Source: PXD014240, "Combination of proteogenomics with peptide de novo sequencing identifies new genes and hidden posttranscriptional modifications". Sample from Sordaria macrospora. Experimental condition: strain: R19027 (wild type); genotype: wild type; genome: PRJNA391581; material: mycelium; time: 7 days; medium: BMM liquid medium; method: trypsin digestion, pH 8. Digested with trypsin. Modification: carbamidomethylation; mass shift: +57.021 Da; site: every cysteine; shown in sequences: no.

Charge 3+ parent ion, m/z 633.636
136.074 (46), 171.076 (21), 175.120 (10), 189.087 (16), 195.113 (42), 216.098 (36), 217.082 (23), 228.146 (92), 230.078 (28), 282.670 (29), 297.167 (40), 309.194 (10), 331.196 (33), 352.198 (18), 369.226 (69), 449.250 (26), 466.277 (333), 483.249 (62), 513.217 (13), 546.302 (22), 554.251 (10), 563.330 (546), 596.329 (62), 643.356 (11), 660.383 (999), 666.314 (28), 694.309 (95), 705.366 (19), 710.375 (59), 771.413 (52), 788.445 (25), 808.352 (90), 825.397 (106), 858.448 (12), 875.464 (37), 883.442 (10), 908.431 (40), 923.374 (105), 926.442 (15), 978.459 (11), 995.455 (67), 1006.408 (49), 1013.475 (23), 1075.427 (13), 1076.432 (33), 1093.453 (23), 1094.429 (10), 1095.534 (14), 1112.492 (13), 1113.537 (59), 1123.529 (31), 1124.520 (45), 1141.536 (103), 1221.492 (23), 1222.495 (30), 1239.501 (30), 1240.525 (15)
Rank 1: RAS[Phospho]WLNDTSQPPPPPR (prob. 0.98)
Mods: phosphorylation on S3; Elemental formula: C80H124N25O27P; Monoisotopic mass: 1897.8836 Da; Protein match: PSP1 C-terminal domain-containing protein (SMACR_02460, A0A8S8ZNC2); Organism: Sordaria macrospora; Neutral mass: 1897.886 Da; Stretches of unproven order: R1-A2, S3-L5
Assignments:
ion	m/z
y(1) +R	175.12
y(3) +PP	369.23
y(4) +P	466.28
y(5) +P	563.33
y(6) +P	660.38
y(7) +Q	788.45
y(8) +S	875.46
b(2) +RA	228.15
b(5) +S[Phospho]WL	694.31
b(6) +N	808.35
b(7) +D	923.37
b(10) +TSQ	1239.50
y(3)-17	352.20
y(4)-17	449.25
y(5)-17	546.30
y(6)-17	643.36
y(7)-17	771.41
y(8)-17	858.45
b(3)-98	297.17
b(4)-98	483.25
b(5)-98	596.33
b(6)-98	710.38
b(7)-98	825.40
b(8)-98	926.44
b(8)-18	1006.41
b(9)-98	1013.48
b(9)-18	1093.45
b(9)-17	1094.43
b(10)-98	1141.54
b(10)-18	1221.49
b(10)-17	1222.50
a(5)	666.31
int(TS-18)	171.08
int(TS)	189.09
int(PP)	195.11
int(SQ)	216.10
int(DT)	217.08
int(ND)	230.08